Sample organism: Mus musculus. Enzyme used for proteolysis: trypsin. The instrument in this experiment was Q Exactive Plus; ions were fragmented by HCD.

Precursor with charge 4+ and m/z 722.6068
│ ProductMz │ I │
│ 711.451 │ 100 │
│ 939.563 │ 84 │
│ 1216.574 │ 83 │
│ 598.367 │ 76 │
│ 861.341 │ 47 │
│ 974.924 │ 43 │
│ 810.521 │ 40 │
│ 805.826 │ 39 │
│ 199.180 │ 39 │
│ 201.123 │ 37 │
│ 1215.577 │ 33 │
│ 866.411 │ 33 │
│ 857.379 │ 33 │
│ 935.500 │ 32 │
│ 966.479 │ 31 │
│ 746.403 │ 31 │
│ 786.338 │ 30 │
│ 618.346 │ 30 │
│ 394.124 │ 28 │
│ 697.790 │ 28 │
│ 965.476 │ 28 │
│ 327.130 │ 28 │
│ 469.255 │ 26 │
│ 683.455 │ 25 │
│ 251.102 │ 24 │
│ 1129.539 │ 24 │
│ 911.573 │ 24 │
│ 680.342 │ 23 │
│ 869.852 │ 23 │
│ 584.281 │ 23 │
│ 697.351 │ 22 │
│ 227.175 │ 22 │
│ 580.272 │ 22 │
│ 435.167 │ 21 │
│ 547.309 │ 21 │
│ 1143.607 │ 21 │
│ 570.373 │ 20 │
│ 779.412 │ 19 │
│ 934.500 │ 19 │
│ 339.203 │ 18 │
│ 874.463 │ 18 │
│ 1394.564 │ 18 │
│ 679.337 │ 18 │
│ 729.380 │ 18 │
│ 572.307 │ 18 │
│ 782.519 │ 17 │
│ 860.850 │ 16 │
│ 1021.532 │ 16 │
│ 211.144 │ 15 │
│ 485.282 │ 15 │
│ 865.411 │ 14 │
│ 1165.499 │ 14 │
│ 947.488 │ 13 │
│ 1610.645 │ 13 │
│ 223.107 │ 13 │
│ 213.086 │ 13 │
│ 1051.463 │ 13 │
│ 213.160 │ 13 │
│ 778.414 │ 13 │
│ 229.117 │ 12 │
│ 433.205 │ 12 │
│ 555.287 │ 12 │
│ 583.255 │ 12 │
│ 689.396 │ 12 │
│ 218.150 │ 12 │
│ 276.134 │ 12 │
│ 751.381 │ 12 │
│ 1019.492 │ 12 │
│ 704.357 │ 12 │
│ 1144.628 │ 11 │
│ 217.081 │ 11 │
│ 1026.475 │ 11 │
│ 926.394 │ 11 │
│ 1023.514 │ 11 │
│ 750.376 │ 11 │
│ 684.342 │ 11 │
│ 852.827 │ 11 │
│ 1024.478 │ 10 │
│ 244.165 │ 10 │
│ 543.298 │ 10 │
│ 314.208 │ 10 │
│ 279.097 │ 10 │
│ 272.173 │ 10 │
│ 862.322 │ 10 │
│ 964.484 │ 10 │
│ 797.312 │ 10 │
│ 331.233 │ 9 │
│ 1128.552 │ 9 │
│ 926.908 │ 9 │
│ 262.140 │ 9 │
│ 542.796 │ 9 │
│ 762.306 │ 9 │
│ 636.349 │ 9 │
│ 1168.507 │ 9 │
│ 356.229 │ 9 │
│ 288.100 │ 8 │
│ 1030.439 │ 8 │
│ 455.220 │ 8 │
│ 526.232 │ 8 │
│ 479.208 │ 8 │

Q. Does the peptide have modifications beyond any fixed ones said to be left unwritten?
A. Yes. Present: carbamidomethylation on H19.

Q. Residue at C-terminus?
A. Arginine, written R.

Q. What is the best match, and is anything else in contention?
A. RTVAGIIVEPIQSEGGDNH(+57.02)ASDDFFR (prob. 90%)

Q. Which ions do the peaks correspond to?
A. {"y3": 469.255, "y4": 584.281, "y6": 786.338, "y7": 857.379, "y8": 1051.463, "y8++": 526.232, "y9": 1165.499, "y9++": 583.255, "y12": 1394.564, "y12++": 697.790, "y13++": 762.306, "y14": 1610.645, "y14++": 805.826, "y15++": 869.852, "y16++": 926.394, "y17++": 974.924, "b5": 485.282, "b6": 598.367, "b7": 711.451, "b7++": 356.229, "b8": 810.521, "b9": 939.563, "y14-NH3++": 797.312, "y15-H2O++": 860.850, "y15-NH3++": 861.341, "y18-H2O++": 1030.439, "a6": 570.373, "a7": 683.455, "a8": 782.519, "a9": 911.573, "int PIQ": 339.203}

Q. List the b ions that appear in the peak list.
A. b5, b6, b7, b8 and b9.

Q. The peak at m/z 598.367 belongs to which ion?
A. m/z 598.367 represents b6, namely the first 6 residues (RTVAGI), charge 1+.

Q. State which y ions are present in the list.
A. y3, y4, y6, y7, y8, y9, y12, y13, y14, y15, y16 and y17.

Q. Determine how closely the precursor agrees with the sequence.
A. Calculated m/z: 722.6047; error: +2.9 ppm.